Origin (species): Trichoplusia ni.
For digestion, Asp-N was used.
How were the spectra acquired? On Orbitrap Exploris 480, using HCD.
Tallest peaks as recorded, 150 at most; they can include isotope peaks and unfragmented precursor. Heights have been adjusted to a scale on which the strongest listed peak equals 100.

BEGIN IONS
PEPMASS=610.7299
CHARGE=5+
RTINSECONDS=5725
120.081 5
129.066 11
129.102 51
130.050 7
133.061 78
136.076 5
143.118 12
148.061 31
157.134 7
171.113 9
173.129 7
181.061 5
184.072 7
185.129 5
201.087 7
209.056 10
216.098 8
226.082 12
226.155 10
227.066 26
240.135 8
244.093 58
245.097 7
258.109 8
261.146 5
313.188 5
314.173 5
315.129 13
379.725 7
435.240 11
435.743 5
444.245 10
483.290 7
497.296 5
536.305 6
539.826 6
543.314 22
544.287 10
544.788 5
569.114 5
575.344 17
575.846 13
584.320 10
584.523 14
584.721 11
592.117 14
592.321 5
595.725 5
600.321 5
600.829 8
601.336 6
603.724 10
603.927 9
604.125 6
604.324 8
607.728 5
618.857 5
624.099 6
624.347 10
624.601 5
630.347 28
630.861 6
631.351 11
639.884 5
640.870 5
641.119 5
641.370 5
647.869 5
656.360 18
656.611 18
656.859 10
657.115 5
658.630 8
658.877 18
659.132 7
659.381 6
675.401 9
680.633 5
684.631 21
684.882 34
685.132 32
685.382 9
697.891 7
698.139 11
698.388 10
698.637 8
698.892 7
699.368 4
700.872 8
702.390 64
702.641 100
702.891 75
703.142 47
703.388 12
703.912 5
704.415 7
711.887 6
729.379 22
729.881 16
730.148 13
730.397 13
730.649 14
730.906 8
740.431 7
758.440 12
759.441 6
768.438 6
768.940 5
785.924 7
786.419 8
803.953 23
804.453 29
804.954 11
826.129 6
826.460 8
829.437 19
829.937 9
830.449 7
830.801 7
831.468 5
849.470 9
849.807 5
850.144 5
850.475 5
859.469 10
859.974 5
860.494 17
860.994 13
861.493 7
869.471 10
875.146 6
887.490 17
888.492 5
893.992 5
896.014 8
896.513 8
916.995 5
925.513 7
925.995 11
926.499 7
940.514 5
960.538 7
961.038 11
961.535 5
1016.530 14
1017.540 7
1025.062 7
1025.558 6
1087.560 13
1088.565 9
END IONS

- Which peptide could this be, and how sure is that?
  {"DQALELRKYFKSLGAEIAEEKSPKGIE": "99%"}

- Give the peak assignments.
  244.093 b2+, 148.061 y1+, 630.347 y6+, 227.066 b2-NH3+, 729.379 y14++, 543.314 y5+, 829.437 y16++, 887.490 y8+, 729.881 y14++ isotope, 1016.530 y9+, 315.129 b3+, 1087.560 y10+, 758.440 y7+, 226.082 b2-H2O+, 435.240 y8-H2O++, 631.351 y6+ isotope, 544.287 y10++, 869.471 y8-H2O+, 444.245 y8++, 829.937 y16++ isotope, 1088.565 y10+ isotope, 216.098 a2+, 600.829 y11++, 786.419 y15++ isotope, 700.872 y13++, 258.109 int(GAE), 130.050 y1-H2O+, 379.725 y7++, 740.431 y7-H2O+, 1017.540 y9+ isotope, 245.097 b2+ isotope, 785.924 y15++, 759.441 y7+ isotope, 601.336 y11++ isotope, 888.492 y8+ isotope, 435.743 y8-H2O++ isotope, 544.788 y10++ isotope, 136.076 immonium Y, 261.146 y2+, 916.995 b16-NH3++, 120.081 immonium F, 592.321 y11-NH3++, 314.173 int(ALE), 313.188 int(QAL), 699.368 y19+++

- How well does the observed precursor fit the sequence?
  Expected m/z 610.7299; deviation 0.0 ppm.

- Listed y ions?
  y1, y2, y5, y6, y7, y8, y9, y10, y11, y13, y14, y15, y16 and y19.